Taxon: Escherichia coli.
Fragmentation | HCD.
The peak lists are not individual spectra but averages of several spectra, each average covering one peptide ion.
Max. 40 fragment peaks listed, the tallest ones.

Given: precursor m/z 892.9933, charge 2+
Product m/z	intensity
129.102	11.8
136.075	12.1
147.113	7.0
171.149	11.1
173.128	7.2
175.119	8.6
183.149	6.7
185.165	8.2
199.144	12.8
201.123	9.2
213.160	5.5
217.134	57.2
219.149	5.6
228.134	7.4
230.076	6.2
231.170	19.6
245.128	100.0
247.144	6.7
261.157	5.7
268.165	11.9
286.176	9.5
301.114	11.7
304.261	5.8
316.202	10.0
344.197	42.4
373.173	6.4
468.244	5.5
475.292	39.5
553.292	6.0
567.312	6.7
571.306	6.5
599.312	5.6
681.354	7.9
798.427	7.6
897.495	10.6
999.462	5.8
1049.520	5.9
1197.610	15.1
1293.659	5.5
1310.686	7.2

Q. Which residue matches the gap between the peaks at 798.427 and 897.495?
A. The distance between the peaks is 99.068, which fits the residue mass of valine (V), 99.068.

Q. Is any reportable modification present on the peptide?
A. No modifications to list.

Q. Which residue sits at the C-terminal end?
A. Leucine or isoleucine, i.e. L/I.

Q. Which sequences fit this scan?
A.
#1 VVSIGDINVANDLPFVL (confident, 99%)

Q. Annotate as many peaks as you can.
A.
344.197: internal PFV
475.292: y4
231.170: y2
1197.610: b12
199.144: b2
268.165: b3-H2O
301.114: internal AND
171.149: a2
897.495: b9
286.176: b3
798.427: b8
1310.686: b13
571.306: b6
373.173: internal SIGD
553.292: b6-H2O
1293.659: b13-NH3
213.160: y2-H2O